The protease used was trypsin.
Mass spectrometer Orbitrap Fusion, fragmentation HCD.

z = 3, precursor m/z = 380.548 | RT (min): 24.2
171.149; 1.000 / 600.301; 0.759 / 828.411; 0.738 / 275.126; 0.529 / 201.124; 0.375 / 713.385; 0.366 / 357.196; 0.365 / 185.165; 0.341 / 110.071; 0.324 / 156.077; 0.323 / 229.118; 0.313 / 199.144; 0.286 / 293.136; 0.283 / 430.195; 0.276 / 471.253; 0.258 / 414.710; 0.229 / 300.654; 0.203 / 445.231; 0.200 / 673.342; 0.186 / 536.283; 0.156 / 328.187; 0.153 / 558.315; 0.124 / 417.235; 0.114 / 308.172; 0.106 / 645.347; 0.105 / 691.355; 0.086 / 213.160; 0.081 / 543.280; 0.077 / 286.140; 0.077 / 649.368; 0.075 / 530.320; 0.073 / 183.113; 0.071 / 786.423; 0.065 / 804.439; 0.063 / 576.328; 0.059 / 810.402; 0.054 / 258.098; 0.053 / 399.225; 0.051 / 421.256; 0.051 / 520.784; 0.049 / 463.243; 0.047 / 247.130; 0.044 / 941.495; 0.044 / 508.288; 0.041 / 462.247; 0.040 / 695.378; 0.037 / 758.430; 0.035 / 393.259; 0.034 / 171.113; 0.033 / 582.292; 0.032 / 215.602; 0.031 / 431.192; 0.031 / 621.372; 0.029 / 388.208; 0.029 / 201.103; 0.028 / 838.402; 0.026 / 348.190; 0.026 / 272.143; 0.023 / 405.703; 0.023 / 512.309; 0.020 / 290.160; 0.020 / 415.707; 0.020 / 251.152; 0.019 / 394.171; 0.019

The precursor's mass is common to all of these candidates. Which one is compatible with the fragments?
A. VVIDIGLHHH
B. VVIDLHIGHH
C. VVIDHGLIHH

A - VVIDIGLHHH. Matching b and y ions: 16 for A, 13 for B and 11 for C.

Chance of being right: 0.99
Fragment ions: 171.15 -> a2, 600.30 -> y5, 828.41 -> y7, 275.13 -> y2-H2O, 201.12 -> internal ID-CO, 713.39 -> y6, 357.20 -> y6++, 185.17 -> internal VI-CO, 110.07 -> imm H, 156.08 -> y1, 229.12 -> internal ID, 199.14 -> b2, 293.14 -> y2, 430.20 -> y3, 471.25 -> y8++, 414.71 -> y7++, 300.65 -> y5++, 445.23 -> internal GLHH, 328.19 -> internal VID, 308.17 -> internal GLH, 213.16 -> internal VI, 543.28 -> y4, 286.14 -> internal DIG, 810.40 -> y7-H2O, 399.23 -> internal IDIG, 421.26 -> internal IGLH, 520.78 -> y9++, 941.50 -> y8, 462.25 -> y8-H2O++, 171.11 -> internal IG, 215.60 -> y3++, 388.21 -> internal LHH, 272.14 -> y4++, 405.70 -> y7-H2O++, 251.15 -> internal LH